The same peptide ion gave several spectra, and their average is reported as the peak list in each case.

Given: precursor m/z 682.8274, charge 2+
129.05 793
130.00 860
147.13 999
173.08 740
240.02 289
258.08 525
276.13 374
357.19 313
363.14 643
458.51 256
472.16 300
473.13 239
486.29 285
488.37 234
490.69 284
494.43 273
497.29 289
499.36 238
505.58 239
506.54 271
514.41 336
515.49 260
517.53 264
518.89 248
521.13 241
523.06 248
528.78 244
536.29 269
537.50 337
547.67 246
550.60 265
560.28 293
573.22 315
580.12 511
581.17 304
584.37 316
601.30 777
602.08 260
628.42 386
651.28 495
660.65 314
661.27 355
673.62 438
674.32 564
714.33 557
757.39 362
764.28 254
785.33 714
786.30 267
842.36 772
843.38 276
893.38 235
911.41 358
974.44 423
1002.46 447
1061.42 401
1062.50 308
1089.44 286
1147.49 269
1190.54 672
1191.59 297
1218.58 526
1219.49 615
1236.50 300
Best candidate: TVRDEIAGC(+57.02)SEK
Match probability: 99%
Chemical formula: C54H93N17O22S
Calculated monoisotopic mass: 1363.6402 Da
Share of listed intensity explained: 45%
Backbone bonds with an ion: 9 of 11
Order not fixed by the main ion series: T1-R3
Fragment assignments: 129.05 = y1-18; 147.13 = y1; 173.08 = a2; 276.13 = y2; 357.19 = b3; 363.14 = y3; 472.16 = b4; 523.06 = y4; 580.12 = y5; 601.30 = b5; 651.28 = y6; 673.62 = precursor-18(2+); 714.33 = b6; 764.28 = y7; 785.33 = b7; 786.30 = b7 M+1; 842.36 = b8; 843.38 = b8 M+1; 893.38 = y8; 1002.46 = b9; 1089.44 = b10; 1147.49 = y10-17; 1218.58 = b11

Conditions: Organism of origin: Zea mays. Note that fragmentation was by HCD. The fragment scans are low resolution (about ±0.5 m/z).